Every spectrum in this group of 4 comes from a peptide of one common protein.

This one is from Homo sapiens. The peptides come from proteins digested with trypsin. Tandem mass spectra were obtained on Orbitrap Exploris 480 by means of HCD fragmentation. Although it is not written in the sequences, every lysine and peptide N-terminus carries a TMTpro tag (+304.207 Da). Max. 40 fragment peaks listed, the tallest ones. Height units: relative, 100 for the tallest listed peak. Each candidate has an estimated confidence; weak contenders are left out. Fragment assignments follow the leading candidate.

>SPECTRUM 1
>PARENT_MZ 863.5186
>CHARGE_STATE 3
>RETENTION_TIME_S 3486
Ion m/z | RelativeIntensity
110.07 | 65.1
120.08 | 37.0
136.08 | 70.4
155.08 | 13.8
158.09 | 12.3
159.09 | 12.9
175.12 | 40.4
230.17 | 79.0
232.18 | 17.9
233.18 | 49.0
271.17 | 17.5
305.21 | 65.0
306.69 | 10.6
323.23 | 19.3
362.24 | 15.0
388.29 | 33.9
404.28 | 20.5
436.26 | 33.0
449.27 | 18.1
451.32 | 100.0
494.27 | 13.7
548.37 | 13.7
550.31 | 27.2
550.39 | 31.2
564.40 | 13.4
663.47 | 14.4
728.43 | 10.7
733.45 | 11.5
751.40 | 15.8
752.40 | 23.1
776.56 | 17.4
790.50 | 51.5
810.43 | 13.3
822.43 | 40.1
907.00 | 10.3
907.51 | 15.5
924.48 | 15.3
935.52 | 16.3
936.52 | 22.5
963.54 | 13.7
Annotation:
ion	m/z
y1 +K	451.32
y2 +V	550.39
y3 +I	663.47
y4 +L	776.56
b1 +G	362.24
b2 +S	449.27
b3 +T	550.31
b5 +PY	810.43
b7 +GG	924.48
b9^2+ +VK	728.43
b12^2+ +LED	907.00
b13^2+ +L	963.54
immonium Y	136.08
intact tag	305.21
b12^2+ iso1	907.51
Putative peptide: GSTPYGGVKLEDLIVK
Match confidence: 0.99
Could also be: none

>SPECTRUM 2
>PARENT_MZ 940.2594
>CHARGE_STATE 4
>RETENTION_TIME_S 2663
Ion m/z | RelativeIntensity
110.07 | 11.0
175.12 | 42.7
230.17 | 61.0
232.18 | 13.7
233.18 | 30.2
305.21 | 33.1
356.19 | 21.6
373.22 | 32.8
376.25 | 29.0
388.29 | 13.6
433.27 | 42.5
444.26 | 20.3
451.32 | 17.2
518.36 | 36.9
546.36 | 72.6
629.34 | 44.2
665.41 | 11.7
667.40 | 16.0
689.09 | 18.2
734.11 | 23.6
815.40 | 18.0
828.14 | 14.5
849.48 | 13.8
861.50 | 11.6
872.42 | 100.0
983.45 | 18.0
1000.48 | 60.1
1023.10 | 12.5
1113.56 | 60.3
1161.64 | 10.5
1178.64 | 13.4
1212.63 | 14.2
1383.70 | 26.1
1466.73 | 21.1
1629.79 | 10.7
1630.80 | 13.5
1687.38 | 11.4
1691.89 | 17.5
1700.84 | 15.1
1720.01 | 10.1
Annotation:
ion	m/z
y1 +R	175.12
y3 +PT	373.22
y4 +A	444.26
y6 +GQ	629.34
y8 +GE	815.40
y9 +G	872.42
y10 +Q	1000.48
y11 +L	1113.56
y12 +V	1212.63
y14 +GN	1383.70
y26^2+	1691.89
b1 +A	376.25
b2 +G	433.27
b3 +I	546.36
b7^2+	667.40
b10^3+ +VKE	665.41
b11^3+ +A	689.09
b15^3+	849.48
b25^3+	1161.64
y3-17	356.19
y10-17	983.45
y15-64	1466.73
y16-64	1629.79
y17-64	1700.84
a3	518.36
intact tag	305.21
y16-64 iso1	1630.80
Putative peptide: AGIPKEEVKEAYM[Oxidation]GNVLQGGEGQAPTR
Match confidence: 0.99
Could also be: none

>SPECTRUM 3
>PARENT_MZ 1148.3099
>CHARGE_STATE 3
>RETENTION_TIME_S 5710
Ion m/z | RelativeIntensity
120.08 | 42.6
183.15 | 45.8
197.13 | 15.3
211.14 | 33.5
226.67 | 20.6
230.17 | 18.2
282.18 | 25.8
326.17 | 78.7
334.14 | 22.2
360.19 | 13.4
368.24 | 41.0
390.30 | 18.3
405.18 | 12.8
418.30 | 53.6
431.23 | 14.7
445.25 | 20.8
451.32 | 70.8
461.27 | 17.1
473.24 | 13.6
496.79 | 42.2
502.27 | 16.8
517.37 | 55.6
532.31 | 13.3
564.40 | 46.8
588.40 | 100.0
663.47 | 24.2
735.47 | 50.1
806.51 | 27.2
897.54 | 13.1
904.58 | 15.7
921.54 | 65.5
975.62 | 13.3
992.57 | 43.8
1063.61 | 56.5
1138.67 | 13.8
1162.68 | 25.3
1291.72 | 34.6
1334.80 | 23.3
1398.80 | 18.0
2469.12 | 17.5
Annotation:
ion	m/z
y1 +K	451.32
y2 +L	564.40
y3 +V	663.47
y5 +SM[Oxidation]	897.54
y10	1398.80
b1 +I	418.30
b2 +V	517.37
b3 +A	588.40
b4 +F	735.47
b5 +A	806.51
b6 +D	921.54
b7 +A	992.57
b8 +A	1063.61
b9 +V	1162.68
b10 +E	1291.72
y6-64	904.58
y7-64	975.62
y8-64	1138.67
y10-64	1334.80
a1	390.30
int PI-28	183.15
int PV	197.13
int PI	211.14
int PIA	282.18
int VEP	326.17
int FAD	334.14
int PVY	360.19
int AFAD	405.18
int APVY	431.23
int PIDF	473.24
int PVYAA	502.27
immonium F	120.08
Putative peptide: IVAFADAAVEPIDFPIAPVYAASM[Oxidation]VLK
Match confidence: 0.99
Could also be: none

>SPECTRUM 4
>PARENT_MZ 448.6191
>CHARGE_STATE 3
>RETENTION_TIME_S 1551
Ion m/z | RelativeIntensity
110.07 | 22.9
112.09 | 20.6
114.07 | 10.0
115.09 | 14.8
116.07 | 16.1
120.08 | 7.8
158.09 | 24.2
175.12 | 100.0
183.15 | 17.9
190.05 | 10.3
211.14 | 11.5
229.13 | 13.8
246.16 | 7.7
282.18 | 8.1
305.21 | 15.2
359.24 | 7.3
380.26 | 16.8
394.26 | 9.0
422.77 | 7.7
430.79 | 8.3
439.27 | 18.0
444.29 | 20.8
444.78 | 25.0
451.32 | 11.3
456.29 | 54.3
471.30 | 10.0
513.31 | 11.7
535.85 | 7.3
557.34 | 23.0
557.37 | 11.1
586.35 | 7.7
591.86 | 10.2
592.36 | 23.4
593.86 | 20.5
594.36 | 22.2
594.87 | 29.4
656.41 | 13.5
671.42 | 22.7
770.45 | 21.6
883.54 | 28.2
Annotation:
ion	m/z
y1 +R	175.12
y2 +A	246.16
y3 +L	359.24
y4 +P	456.29
y5 +T	557.34
y6 +V	656.41
y7 +N	770.45
y8 +L	883.54
b4^2+	394.26
b5^2+ +T	444.78
y1-17	158.09
y2-17	229.13
y4-17	439.27
b2-17	557.37
b3-17	671.42
int PL-28	183.15
int PL	211.14
int PLA	282.18
immonium R-17	112.09
intact tag	305.21
Putative peptide: RLNVTPLAR
Match confidence: 0.99
Could also be: none

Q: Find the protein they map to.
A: Acetyl-CoA acetyltransferase, mitochondrial (ACAT1, P24752).

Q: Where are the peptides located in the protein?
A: AGIPKEEVKEAYMGNVLQGGEGQAPTR (79-105), GSTPYGGVKLEDLIVK (166-181), RLNVTPLAR (303-311), IVAFADAAVEPIDFPIAPVYAASMVLK (312-338).

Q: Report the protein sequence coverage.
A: 79 of 427 residues; coverage 19%.